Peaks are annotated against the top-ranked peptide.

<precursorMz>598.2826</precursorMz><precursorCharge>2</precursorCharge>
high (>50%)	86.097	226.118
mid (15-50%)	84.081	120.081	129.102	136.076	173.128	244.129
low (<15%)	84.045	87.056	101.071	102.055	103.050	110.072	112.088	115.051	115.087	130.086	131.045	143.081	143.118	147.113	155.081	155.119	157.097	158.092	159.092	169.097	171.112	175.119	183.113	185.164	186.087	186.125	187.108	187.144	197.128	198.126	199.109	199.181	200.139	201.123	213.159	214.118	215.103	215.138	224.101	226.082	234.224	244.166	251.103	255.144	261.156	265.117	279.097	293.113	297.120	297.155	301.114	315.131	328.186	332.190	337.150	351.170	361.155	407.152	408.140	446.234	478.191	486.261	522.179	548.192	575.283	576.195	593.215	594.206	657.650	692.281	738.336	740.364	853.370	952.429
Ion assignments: 84.045: immonium E-H2O, 84.081: immonium K-NH3, 86.097: immonium L/I, 87.056: immonium N, 102.055: immonium E, 103.050: a1, 129.102: y1-H2O, 130.086: y1-NH3, 131.045: b1, 136.076: immonium Y, 147.113: y1, 158.092: int. NA-CO, 185.164: int. LV-CO, 186.087: int. NA, 187.108: int. VD-CO, 213.159: int. LV, 215.103: int. VD, 226.118: b2-H2O, 244.129: b2, 251.103: int. DY-CO, 261.156: y2, 265.117: int. YE-CO, 279.097: int. DY, 293.113: int. YE, 297.120: int. ENA-H2O, 315.131: int. ENA, 328.186: int. LVD, 332.190: y3, 361.155: y6-NH3^2, 408.140: int. DYE, 446.234: y4, 478.191: int. YENA, 522.179: int. DYEN, 575.283: y5, 738.336: y6, 853.370: y7, 952.429: y8
Peptide call: [Carbamyl]-SLVDYENANK
ID confidence: 99%
Modified residues: carbamylation on the N-terminus | Chemical formula: C50H78N14O20 | Calculated mass: 1194.5517 Da | Precursor error: -0.9 ppm | Intensity explained: 72% | Bond coverage: 9 of 9 | Protein: Sorting nexin-6 (SNX6, Q9UNH7) | Organism: Homo sapiens

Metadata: Biological source: Homo sapiens. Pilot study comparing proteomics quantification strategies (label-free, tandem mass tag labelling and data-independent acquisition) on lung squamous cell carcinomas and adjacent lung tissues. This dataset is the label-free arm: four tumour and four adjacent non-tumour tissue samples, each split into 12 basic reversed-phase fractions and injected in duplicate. Protease used: trypsin. Acquired with HCD fragmentation.